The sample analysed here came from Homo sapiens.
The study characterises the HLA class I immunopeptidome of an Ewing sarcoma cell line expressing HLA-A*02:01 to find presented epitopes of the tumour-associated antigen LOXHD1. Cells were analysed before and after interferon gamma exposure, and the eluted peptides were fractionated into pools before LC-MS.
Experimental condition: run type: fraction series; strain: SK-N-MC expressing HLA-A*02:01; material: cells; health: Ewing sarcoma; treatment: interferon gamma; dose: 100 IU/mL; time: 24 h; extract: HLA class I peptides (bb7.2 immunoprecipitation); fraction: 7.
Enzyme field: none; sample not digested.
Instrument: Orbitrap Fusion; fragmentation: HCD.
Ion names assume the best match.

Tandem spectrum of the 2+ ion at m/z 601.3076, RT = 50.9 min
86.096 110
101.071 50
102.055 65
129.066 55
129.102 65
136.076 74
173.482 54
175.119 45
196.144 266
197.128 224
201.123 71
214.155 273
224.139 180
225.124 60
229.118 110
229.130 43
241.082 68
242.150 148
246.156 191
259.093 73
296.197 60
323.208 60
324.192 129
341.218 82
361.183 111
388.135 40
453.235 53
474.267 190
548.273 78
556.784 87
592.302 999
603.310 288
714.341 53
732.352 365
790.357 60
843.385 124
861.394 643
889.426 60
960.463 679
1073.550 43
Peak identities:
246.156 y2 +RA
361.183 y3 +D
474.267 y4 +L
603.310 y5 +E
732.352 y6 +E
861.394 y7 +E
960.463 y8 +V
1073.550 y9 +L
242.150 b2 +QL
341.218 b3 +V
556.784 b9 2+
229.130 y2-NH3
714.341 y6-H2O
843.385 y7-H2O
224.139 b2-H2O
225.124 b2-NH3
323.208 b3-H2O
324.192 b3-NH3
453.235 b4-NH3
548.273 b9-NH3 2+
101.071 a1
214.155 a2
592.302 parent-H2O 2+
201.123 internal VE-CO
229.118 internal VE
241.082 internal EE-H2O
259.093 internal EE
388.135 internal EEE
86.096 L/I immonium
102.055 E immonium
Best hit: QLVEEELDRA
Conf.: 0.99
Modifications: none
Formula: C50H84N14O20
Cleavages seen: 9 of 9
Measured neutral mass: 1200.601 Da
Residues whose order the peaks leave open: none